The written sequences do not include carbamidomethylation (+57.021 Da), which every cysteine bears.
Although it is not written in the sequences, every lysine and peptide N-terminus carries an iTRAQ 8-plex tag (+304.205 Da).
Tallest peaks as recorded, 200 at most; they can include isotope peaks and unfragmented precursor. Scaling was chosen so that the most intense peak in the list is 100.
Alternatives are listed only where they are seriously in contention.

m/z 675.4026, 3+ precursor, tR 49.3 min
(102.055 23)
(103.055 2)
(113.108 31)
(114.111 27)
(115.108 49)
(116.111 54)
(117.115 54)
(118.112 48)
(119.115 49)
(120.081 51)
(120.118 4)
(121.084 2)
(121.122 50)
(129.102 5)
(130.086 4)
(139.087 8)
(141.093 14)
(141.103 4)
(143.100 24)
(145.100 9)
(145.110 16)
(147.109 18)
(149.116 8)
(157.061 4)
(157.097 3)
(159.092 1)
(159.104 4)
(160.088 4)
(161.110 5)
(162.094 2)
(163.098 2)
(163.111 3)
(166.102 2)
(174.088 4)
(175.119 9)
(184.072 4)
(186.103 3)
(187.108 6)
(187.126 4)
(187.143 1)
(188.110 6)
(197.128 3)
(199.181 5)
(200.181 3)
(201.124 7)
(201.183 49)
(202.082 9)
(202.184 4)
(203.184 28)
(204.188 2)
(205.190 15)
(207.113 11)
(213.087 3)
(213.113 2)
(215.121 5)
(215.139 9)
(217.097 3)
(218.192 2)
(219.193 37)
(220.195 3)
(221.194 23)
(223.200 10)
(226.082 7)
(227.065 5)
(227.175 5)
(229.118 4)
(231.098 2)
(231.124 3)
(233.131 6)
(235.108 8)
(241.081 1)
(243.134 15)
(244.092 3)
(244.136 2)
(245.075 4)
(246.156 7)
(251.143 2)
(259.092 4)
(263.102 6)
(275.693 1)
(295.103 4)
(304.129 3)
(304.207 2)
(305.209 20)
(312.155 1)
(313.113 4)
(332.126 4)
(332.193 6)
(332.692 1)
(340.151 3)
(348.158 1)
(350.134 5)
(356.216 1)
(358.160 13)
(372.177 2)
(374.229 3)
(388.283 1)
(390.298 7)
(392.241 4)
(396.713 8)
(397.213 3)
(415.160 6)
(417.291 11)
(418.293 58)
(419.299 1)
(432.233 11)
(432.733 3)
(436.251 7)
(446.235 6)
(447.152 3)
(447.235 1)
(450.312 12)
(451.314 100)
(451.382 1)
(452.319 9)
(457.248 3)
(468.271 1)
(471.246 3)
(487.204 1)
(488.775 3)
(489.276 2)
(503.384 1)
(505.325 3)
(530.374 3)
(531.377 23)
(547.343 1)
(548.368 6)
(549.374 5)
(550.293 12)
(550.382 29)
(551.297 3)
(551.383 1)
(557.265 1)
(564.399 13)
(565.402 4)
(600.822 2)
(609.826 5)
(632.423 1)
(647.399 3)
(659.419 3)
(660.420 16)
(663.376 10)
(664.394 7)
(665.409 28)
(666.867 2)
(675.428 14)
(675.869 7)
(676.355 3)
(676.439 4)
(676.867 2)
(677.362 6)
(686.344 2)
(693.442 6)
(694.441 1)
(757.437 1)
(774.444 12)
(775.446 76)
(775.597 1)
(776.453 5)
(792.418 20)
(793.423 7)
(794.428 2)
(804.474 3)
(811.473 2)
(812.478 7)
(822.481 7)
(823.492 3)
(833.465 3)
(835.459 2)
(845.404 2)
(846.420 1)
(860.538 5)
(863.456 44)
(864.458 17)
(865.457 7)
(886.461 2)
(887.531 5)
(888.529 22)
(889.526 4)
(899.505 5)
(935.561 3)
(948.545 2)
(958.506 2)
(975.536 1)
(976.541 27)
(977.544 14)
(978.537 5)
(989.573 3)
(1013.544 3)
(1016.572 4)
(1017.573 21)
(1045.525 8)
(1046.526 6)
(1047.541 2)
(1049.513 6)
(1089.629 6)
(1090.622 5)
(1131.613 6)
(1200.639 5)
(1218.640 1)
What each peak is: 102.055 (E immonium) | 113.108 (reporter) | 114.111 (reporter) | 115.108 (reporter) | 116.111 (reporter) | 117.115 (reporter) | 118.112 (reporter) | 119.115 (reporter) | 120.118 (reporter) | 121.122 (reporter) | 305.209 (tag ion) | 356.216 (internal ILE) | 372.177 (internal LEE) | 436.251 (b1) | 451.314 (y1) | 452.319 (y1 iso1) | 550.293 (b2) | 551.297 (b2 iso1) | 564.399 (y2) | 565.402 (y2 iso1) | 663.376 (b3) | 675.428 (y3-H2O) | 693.442 (y3) | 694.441 (y3 iso1) | 792.418 (b4) | 793.423 (b4 iso1) | 794.428 (b4 iso2) | 804.474 (y4-H2O) | 822.481 (y4) | 835.459 (a5) | 863.456 (b5) | 864.458 (b5 iso1) | 865.457 (b5 iso2) | 935.561 (y5) | 948.545 (a6) | 976.541 (b6) | 977.544 (b6 iso1) | 1089.629 (b7)
Best hit: MNLEAIILEEIK (confidence 99%)
Modifications: only the fixed ones; Formula: C77[13C]14H158N20[15N]2O26S; Calculated monoisotopic mass: 2023.1849 Da; Precursor error: +0.5 ppm; Explained intensity: 39%; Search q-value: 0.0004; Protein match: Class I SAM-dependent methyltransferase (MAE_53870, B0JGE3); Taxon: Microcystis aeruginosa; Precursor neutral mass: 2023.186 Da; Order taken from the database: none

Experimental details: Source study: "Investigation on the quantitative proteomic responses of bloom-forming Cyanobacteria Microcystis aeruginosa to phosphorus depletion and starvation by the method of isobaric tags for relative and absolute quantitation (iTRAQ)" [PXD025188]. Biological source: Microcystis aeruginosa. The sample: strain: FACHB-905; material: cells; medium: BG-11 with varied phosphorus; time: 7 days; mixed conditions: phosphorus 5.4 mg/L (2 replicates), 0.054 mg/L (3 replicates), 0 mg/L (3 replicates); fraction: SCX fraction 5. Digestion: trypsin. Tandem mass spectra were obtained on Q Exactive HF by means of HCD fragmentation.